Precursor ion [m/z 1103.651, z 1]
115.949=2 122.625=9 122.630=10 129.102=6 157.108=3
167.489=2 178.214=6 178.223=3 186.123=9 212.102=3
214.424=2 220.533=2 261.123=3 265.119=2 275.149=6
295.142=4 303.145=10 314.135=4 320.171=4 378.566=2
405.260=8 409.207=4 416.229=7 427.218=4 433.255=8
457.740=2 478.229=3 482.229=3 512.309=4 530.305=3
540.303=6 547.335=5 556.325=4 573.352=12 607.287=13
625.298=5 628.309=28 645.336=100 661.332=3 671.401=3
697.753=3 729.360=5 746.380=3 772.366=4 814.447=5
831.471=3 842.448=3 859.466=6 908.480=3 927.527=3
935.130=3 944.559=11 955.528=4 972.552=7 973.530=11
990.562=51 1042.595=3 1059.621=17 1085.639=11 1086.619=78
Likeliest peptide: RYLPDTLLL, 0.99
Modifications: none; Formula: C52H86N12O14; Intensity explained: 54%; Cleavages seen: 7 of 8; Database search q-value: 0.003; Protein: Catechol O-methyltransferase (COMT, P21964); Location: 196-204; Protein's organism: Homo sapiens; Observed mass: 1102.644 Da; Residues whose order the peaks leave open: R1-Y2
Marked peaks:
| m/z | ion |
|---|---|
| 314.135 | int. PDT |
| 320.171 | b2 |
| 405.260 | a3 |
| 427.218 | int. LPDT |
| 433.255 | b3 |
| 530.305 | b4 |
| 540.303 | int. PDTLL |
| 628.309 | b5-NH3 |
| 645.336 | b5 |
| 671.401 | y6 |
| 729.360 | b6-NH3 |
| 746.380 | b6 |
| 831.471 | a7 |
| 842.448 | b7-NH3 |
| 859.466 | b7 |
| 944.559 | a8 |
| 955.528 | b8-NH3 |
| 972.552 | b8 |
| 1085.639 | parent-H2O |
| 1086.619 | parent-NH3 |

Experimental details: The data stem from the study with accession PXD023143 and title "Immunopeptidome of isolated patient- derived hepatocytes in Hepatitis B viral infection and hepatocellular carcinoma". The sample comes from Homo sapiens. Recorded for this sample: extract: HLA-I bound peptides (immunoprecipitation). No protease step here; the peptides were measured undigested. These are HCD spectra acquired on Orbitrap Fusion Lumos.